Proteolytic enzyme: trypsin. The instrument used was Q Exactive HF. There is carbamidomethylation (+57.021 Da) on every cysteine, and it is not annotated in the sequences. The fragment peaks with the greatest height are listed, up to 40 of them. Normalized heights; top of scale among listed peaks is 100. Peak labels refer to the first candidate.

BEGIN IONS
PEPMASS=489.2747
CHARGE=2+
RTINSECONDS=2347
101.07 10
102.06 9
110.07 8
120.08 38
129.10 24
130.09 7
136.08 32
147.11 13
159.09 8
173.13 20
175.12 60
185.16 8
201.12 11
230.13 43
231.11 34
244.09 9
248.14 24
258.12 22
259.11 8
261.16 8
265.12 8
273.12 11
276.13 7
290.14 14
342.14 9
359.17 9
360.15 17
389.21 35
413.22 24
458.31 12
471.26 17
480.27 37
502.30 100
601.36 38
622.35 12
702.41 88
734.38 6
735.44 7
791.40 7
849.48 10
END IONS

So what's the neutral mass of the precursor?
With 1.00728 as the proton mass, (m/z − 1.00728) × 2 = 976.535 Da.

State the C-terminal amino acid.
R, arginine.

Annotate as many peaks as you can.
175.12 = y1, 290.14 = y2, 389.21 = y3, 502.30 = y4, 601.36 = y5, 702.41 = y6, 849.48 = y7, 276.13 = b2, 273.12 = y2-NH3, 258.12 = b2-H2O, 259.11 = b2-NH3, 359.17 = b3-H2O, 360.15 = b3-NH3, 101.07 = a1, 248.14 = a2, 480.27 = parent-H2O^2, 173.13 = TV-CO internal, 201.12 = TV internal, 120.08 = immonium F

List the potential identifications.
QFTVLVDR [0.99]

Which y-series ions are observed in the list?
y1, y2, y3, y4, y5, y6 and y7.

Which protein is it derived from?
Alpha-mannosidase (LOC116289045, A0A6P8HGV7, Actinia tenebrosa), residues 777 to 784.

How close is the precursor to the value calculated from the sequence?
The theoretical value, m/z 489.2744, yields a relative error of +0.7 ppm.